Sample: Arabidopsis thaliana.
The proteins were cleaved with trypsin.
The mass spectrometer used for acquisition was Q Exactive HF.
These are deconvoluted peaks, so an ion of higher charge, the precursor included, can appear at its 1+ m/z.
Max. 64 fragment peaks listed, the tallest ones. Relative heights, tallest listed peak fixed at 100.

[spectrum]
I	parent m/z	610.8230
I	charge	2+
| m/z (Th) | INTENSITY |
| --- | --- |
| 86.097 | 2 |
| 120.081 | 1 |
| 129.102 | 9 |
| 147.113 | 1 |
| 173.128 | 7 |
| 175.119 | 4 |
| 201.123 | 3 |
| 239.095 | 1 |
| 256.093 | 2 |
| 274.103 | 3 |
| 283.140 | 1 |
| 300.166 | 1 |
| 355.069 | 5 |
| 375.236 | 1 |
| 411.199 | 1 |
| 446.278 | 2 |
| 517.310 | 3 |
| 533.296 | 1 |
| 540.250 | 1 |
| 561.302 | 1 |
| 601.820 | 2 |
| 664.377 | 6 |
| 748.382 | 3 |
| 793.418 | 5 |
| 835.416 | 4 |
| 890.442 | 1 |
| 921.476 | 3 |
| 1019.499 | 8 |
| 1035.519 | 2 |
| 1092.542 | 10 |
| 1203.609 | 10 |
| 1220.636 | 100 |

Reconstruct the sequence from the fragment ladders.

The precursor m/z of 610.8230 at charge 2+ translates to a neutral mass of 1219.631 Da.

y series, C-terminal end first, starting from the mass of water plus a proton (19.018):
y1 175.119: +156.101 = R
y3 375.236: +200.117 = a gap consistent with L/I + S, or T + V
y5 517.310: +142.074 = tentatively A + A
y6 664.377: +147.067 = F
y7 793.418: +129.041 = E
y8 921.476: +128.058 = Q
y9 1035.519: +114.043 = N
y10 1092.542: +57.023 = G
From the last y ion up to MH+: 128.10 = K

Result: KGNQEF[142.074 Da][200.117 Da]R, incomplete where a mass is shown.

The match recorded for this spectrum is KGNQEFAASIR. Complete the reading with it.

- AA: calculated 142.074, observed 142.074
- SI: calculated 200.116, observed 200.117
Peptide mass: 1219.631 Da (calculated).

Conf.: near certain, 99%
Fragment annotation:
- 175.119: y1 +R
- 375.236: y3 +SI
- 517.310: y5 +AA
- 664.377: y6 +F
- 793.418: y7 +E
- 921.476: y8 +Q
- 1035.519: y9 +N
- 1092.542: y10 +G
- 300.166: b3 +KGN
- 283.140: b3-NH3
- 411.199: b4-NH3
- 601.820: parent-H2O²⁺
- 1220.636: parent
- 86.097: imm. L/I
- 120.081: imm. F